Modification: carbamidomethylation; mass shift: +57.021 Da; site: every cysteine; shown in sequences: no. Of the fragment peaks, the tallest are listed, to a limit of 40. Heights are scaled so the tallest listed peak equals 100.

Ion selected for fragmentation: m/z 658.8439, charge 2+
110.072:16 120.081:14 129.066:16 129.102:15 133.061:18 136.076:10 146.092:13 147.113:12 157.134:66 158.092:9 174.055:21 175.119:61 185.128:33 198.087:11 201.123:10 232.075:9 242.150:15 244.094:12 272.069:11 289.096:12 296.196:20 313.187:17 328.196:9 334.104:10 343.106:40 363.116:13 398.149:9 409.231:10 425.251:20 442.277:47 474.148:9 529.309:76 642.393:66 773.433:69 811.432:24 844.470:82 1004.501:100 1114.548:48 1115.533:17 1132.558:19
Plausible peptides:
1. ALQCAMLSPAVR (99%)
Mods: only the fixed ones
Theoretical neutral mass: 1315.6741 Da
Intensity explained: 73%
Bonds covered: 8 of 11
Neutral mass: 1315.673 Da
Termini: one end was not made by the enzyme
Order taken from the database: A1-L2, P9-V11
Fragment assignments:
157.13 → a2
158.09 → y1-NH3
175.12 → y1
185.13 → b2
201.12 → internal LS
232.08 → internal CA
242.15 → internal LQ
289.10 → internal QC
313.19 → b3
328.20 → y3-NH3
363.12 → internal CAM
425.25 → y4-NH3
442.28 → y4
529.31 → y5
642.39 → y6
773.43 → y7
844.47 → y8
1004.50 → y9
1114.55 → y10-H2O
1115.53 → y10-NH3
1132.56 → y10

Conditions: The study's record names Spodoptera frugiperda and Trichoplusia ni. Conditions of this sample: strain: Sf21; material: cells; extract: tryptic peptides, high pH reversed-phase prefractionated; method: MaxQuant Andromeda peak list, HCD FTMS. The proteins were cleaved with trypsin. Fragment peaks have been charge-reduced to 1+ wherever their charge could be determined.